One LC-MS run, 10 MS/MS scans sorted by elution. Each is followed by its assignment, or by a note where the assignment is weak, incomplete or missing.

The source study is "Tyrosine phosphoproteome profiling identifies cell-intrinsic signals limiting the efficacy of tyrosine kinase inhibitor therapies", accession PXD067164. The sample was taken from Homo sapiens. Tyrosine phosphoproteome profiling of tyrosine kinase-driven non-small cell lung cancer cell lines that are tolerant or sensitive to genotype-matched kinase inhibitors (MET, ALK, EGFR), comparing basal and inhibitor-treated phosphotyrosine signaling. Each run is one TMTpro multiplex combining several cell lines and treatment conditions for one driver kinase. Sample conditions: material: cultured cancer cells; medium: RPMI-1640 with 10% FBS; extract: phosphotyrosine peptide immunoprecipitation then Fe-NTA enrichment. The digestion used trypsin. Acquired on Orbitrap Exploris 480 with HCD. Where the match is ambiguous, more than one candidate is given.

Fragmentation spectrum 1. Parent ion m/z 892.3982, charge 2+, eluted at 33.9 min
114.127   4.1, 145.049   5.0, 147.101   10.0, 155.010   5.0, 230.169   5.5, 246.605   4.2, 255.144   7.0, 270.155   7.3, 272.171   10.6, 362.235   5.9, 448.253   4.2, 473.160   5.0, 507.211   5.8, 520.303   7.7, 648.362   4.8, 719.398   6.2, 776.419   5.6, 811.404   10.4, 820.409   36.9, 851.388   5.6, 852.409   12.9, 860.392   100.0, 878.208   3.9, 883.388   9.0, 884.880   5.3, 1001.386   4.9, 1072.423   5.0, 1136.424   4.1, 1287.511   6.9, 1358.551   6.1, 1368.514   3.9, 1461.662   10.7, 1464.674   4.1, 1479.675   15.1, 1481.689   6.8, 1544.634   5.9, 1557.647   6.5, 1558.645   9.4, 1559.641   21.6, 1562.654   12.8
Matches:
1. [TMTpro]-GASQAGM[Oxidation]TGY[Phospho]GMPR (confidence 85%)
2. another sequence or form (confidence 15%)
Elemental formula: C64[13C]7H116N19[15N]2O26PS2; Calculated mass: 1782.7755 Da; Precursor error: +3.6 ppm
Fragment assignments: 255.14 y2-NH3 | 272.17 y2 | 362.24 b1 | 520.30 b3 | 648.36 b4 | 719.40 b5 | 776.42 b6 | 860.39 p-CH4SO 2+ | 883.39 p-H2O 2+ | 1001.39 y9-CH4SO | 1072.42 y10-CH4SO | 1136.42 y10 | 1287.51 y12-CH4SO | 1358.55 y13-CH4SO

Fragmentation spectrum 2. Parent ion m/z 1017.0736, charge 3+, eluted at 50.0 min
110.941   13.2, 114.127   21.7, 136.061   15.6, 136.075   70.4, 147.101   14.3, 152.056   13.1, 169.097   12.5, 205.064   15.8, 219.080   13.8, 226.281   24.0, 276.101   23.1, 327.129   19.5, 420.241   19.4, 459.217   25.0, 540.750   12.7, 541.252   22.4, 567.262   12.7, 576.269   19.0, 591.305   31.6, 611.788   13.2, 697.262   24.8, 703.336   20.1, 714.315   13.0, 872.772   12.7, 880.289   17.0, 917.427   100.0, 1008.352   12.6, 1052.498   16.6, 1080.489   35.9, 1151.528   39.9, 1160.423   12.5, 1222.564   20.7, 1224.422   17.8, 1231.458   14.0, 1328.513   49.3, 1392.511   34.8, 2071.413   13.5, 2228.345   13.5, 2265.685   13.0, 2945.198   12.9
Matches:
1. [TMTpro]-DGGGPGGDYAAM[Oxidation]GAC[Carbamidomethyl]PASEQGY[Phospho]EEM[Oxidation]R (confidence 90%)
Elemental formula: C114[13C]7H183N32[15N]2O50PS3; Calculated mass: 3048.1898 Da; Precursor error: +3.0 ppm
Fragment assignments: 136.08 imm Y | 169.10 internal PA | 205.06 internal M[Oxidation]G | 219.08 internal AM[Oxidation] | 276.10 internal AM[Oxidation]G | 327.13 internal PGGD | 420.24 b1 | 591.31 b4 | 880.29 y6 | 917.43 b8 | 1008.35 y7 | 1052.50 a9 | 1080.49 b9 | 1151.53 b10 | 1160.42 y9-CH4SO | 1222.56 b11 | 1224.42 y9 | 1231.46 y10-CH4SO | 1328.51 y11-CH4SO | 1392.51 y11

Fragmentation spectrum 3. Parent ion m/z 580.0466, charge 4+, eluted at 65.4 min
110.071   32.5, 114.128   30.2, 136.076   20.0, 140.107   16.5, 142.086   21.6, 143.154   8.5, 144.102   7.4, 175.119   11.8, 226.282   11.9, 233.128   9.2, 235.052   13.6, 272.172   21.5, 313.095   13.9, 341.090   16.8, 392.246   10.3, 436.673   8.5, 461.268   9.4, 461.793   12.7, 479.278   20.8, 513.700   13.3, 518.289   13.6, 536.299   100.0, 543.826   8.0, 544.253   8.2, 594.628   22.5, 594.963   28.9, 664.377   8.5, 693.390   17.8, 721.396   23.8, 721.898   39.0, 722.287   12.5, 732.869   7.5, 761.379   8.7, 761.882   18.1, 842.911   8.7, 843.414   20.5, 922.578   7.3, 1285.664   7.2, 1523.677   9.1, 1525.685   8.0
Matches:
1. [TMTpro]-SSGPYGGGGQY[Phospho]FAK[TMTpro]PR (confidence 80%)
2. [TMTpro]-SSGPY[Phospho]GGGGQYFAK[TMTpro]PR (confidence 15%)
The peaks do not settle the modification site.
Fragment assignments (best match): 136.08 imm Y | 175.12 y1 | 272.17 y2 | 392.25 b1 | 461.27 b2-H2O | 461.79 y5 2+ | 479.28 b2 | 518.29 b3-H2O | 536.30 b3 | 594.63 y13 3+ | 594.96 y13 3+ isotope | 732.87 y10 2+ | 761.38 y11 2+ | 842.91 y12 2+ | 922.58 y5

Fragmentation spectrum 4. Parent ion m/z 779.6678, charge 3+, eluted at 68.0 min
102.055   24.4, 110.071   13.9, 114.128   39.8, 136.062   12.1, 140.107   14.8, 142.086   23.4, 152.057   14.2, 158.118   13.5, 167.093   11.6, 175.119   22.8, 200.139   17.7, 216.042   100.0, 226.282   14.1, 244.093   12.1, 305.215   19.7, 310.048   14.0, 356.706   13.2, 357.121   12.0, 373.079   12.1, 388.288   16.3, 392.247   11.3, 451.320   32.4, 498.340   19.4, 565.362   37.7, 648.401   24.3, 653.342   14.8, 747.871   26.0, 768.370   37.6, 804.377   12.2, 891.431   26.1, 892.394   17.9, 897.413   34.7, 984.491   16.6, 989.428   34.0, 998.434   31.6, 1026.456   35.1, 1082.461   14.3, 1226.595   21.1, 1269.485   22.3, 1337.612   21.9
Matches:
1. [TMTpro]-SSSSDEEY[Phospho]IY[Phospho]M[Oxidation]NK[TMTpro] (confidence 99%)
Elemental formula: C81[13C]14H149N17[15N]4O40P2S; Calculated mass: 2335.9818 Da; Precursor error: -0.1 ppm
Fragment assignments: 102.06 imm E | 216.04 imm Y(ph) | 305.22 intact tag | 356.71 y3 2+ | 392.25 b1 | 451.32 y1 | 565.36 y2 | 648.40 y3-CH4SO | 653.34 b4 | 768.37 b5 | 891.43 y4-CH4SO | 897.41 b6 | 1026.46 b7 | 1269.49 b8

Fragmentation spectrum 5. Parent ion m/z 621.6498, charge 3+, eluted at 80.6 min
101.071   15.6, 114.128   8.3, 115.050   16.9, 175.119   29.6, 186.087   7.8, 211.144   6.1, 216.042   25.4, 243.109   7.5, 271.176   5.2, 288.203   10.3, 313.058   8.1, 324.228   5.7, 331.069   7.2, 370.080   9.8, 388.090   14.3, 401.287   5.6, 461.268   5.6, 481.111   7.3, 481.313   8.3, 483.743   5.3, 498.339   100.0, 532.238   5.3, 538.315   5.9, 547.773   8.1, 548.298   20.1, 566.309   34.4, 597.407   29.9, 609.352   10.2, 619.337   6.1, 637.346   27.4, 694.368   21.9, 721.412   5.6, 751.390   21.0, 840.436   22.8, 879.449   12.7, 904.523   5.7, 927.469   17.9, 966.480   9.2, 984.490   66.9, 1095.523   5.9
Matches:
1. [TMTpro]-SSSAGGQGSY[Phospho]VPLLR (confidence 99%)
Elemental formula: C71[13C]7H129N20[15N]2O28P; Calculated mass: 1861.9260 Da; Precursor error: +0.9 ppm
Fragment assignments: 101.07 imm Q | 115.05 internal GG | 175.12 y1 | 186.09 internal GQ | 211.14 internal PL | 216.04 imm Y(ph) | 243.11 internal GGQ | 271.18 y2-NH3 | 288.20 y2 | 313.06 internal SY[Phospho]-H2O | 324.23 internal PLL | 331.07 internal SY[Phospho] | 370.08 internal GSY[Phospho]-H2O | 388.09 internal GSY[Phospho] | 401.29 y3 | 461.27 b2-H2O | 481.31 y4-NH3 | 483.74 y8-H2O 2+ | 498.34 y4 | 538.32 a3 | 547.77 y9-H2O 2+ | 548.30 b3-H2O | 566.31 b3 | 597.41 y5 | 609.35 a4 | 619.34 b4-H2O | 637.35 b4 | 694.37 b5 | 751.39 b6 | 840.44 y6 | 879.45 b7 | 927.47 y7 | 966.48 y8-H2O | 984.49 y8 | 1095.52 y9-NH3

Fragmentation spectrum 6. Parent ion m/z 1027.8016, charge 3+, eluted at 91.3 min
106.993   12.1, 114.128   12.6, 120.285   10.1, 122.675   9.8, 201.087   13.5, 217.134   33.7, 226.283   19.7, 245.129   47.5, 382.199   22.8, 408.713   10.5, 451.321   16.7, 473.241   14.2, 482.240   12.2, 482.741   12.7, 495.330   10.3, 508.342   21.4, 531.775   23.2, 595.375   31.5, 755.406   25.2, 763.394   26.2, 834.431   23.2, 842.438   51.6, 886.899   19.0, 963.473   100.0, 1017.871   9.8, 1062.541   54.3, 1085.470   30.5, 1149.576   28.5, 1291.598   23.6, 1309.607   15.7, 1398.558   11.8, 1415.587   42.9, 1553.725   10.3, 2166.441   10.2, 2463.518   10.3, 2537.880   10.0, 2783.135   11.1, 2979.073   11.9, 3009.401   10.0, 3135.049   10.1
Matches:
1. [TMTpro]-NSQEAEVSC[Carbamidomethyl]PFIDNTY[Phospho]SC[Carbamidomethyl]SGK[TMTpro] (confidence 99%)
Elemental formula: C114[13C]14H200N29[15N]4O48PS2; Calculated mass: 3080.3754 Da; Precursor error: +2.5 ppm
Fragment assignments: 201.09 internal EA | 217.13 internal PF-CO | 245.13 internal PF | 451.32 y1 | 473.24 internal PFID | 508.34 y2 | 595.38 y3 | 755.41 y4 | 763.39 b4 | 834.43 b5 | 842.44 y5 | 886.90 y12 2+ | 963.47 b6 | 1062.54 b7 | 1085.47 y6 | 1149.58 b8 | 1291.60 b9-H2O | 1309.61 b9 | 1398.56 y9-NH3 | 1415.59 y9 | 1553.73 b11

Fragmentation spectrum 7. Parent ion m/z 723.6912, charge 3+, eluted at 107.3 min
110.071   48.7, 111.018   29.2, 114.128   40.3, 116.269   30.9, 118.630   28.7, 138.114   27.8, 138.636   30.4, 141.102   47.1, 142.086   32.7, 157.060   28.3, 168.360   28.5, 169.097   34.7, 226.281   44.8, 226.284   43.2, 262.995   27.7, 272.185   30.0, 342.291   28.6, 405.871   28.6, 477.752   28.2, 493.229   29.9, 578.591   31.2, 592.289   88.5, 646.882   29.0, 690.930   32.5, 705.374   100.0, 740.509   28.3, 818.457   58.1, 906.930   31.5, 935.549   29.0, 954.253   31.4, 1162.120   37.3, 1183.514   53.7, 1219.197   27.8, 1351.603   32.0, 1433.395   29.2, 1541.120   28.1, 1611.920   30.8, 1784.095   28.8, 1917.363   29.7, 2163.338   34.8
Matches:
1. [TMTpro]-GDDLLPAGTEDY[Phospho]IHIR (confidence 90%)
Elemental formula: C86[13C]7H147N22[15N]2O33P; Calculated mass: 2168.0476 Da; Precursor error: +1.9 ppm
Fragment assignments: 110.07 imm H | 592.29 b3 | 705.37 b4 | 818.46 b5 | 1183.51 y9 | 1351.60 y11

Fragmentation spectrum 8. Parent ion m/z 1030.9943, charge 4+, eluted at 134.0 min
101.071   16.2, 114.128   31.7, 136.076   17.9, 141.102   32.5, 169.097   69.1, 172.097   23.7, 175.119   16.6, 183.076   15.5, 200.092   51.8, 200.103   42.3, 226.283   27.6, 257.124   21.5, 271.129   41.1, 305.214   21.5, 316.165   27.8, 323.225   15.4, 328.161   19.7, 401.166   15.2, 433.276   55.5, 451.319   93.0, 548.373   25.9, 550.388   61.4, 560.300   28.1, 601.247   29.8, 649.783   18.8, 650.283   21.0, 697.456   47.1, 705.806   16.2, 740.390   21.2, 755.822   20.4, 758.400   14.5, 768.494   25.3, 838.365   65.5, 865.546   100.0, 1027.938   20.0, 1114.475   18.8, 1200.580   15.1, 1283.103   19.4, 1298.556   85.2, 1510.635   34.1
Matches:
1. [TMTpro]-DAS[Phospho]PTPSTDAEYPANGSGADRIY[Phospho]DLNIPAFVK[TMTpro] (confidence 25%)
2. [TMTpro]-DAS[Phospho]PTPSTDAEY[Phospho]PANGSGADRIYDLNIPAFVK[TMTpro] (confidence 25%)
3. another sequence or form (confidence 50%)
The peaks do not settle the modification site.
Fragment assignments (best match): 136.08 imm Y | 305.21 intact tag | 316.17 internal PAF | 401.17 internal PSTD | 433.28 y5 2+ | 451.32 y1 | 550.39 y2 | 560.30 b3-H3PO4 | 601.25 internal PSTDAE | 697.46 y3 | 758.40 b5-H3PO4 | 768.49 y4 | 838.37 b5-H2O | 865.55 y5

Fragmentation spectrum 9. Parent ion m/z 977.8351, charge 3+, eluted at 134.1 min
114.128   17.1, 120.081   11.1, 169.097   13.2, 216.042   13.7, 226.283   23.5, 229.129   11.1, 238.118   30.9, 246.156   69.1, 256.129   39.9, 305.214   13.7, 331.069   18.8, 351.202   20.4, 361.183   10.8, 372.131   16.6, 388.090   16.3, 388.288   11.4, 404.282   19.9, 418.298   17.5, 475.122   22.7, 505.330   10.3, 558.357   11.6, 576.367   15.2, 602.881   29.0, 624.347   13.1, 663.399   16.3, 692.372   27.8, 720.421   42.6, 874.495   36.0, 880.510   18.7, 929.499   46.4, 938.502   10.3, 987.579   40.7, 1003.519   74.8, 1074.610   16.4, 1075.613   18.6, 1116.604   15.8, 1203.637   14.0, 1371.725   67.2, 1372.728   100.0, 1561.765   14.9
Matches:
1. [TMTpro]-VTASGPGLSSY[Phospho]GVPASLPVDFAIDAR (confidence 90%)
2. [TMTpro]-VTASGPGLSS[Phospho]YGVPASLPVDFAIDAR (confidence 5%)
The peaks do not settle the modification site.
Elemental formula: C122[13C]7H205N30[15N]2O43P; Calculated mass: 2930.4751 Da; Precursor error: +2.8 ppm
Fragment assignments (best match): 120.08 imm F | 169.10 internal PA | 216.04 imm Y(ph) | 229.13 y2-NH3 | 238.12 internal PAS-H2O | 246.16 y2 | 256.13 internal PAS | 305.21 intact tag | 331.07 internal SY[Phospho] | 361.18 y3 | 388.09 internal SY[Phospho]G | 404.28 b1 | 475.12 internal SSY[Phospho]G | 505.33 b2 | 558.36 b3-H2O | 576.37 b3 | 663.40 b4 | 692.37 y6 | 720.42 b5 | 874.50 b7 | 987.58 b8 | 1003.52 y9 | 1074.61 b9 | 1075.61 b9 isotope | 1116.60 y10 | 1203.64 y11 | 1371.73 y13 | 1372.73 y13 isotope

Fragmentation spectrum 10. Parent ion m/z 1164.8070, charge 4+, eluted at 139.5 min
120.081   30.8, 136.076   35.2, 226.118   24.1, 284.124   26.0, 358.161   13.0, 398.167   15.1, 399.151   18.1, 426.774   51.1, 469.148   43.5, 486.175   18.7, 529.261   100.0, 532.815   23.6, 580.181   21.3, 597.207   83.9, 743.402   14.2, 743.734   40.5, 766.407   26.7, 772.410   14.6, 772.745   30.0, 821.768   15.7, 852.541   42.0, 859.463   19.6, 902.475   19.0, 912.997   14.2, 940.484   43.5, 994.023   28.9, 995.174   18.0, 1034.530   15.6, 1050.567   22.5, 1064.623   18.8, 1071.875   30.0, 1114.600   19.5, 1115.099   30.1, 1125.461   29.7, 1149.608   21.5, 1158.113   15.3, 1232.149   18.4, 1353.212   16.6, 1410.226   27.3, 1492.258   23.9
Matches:
1. [TMTpro]-K[TMTpro]DPDERPTFEYIQSFLEDYFTATEPQY[Phospho]QPGENL (confidence 85%)
2. another sequence or form (confidence 15%)
Elemental formula: C196[13C]14H306N43[15N]4O70P; Calculated mass: 4655.1918 Da; Precursor error: +1.5 ppm
Fragment assignments: 120.08 imm F | 136.08 imm Y | 226.12 internal PQ | 284.12 internal PGE | 358.16 y3-NH3 | 398.17 internal PGEN | 426.77 b2 2+ | 469.15 internal PQY[Phospho] | 529.26 y5 | 532.82 b4 2+ | 597.21 internal PQY[Phospho]Q | 743.40 b13 3+ | 772.41 b14 3+ | 772.75 b14 3+ isotope | 852.54 b2 | 940.48 b18 3+ | 994.02 b11 2+ | 1050.57 b12 2+ | 1064.62 b4 | 1114.60 b13 2+ | 1115.10 b13 2+ isotope | 1125.46 y9 | 1149.61 b14-NH3 2+ | 1158.11 b14 2+ | 1410.23 b18 2+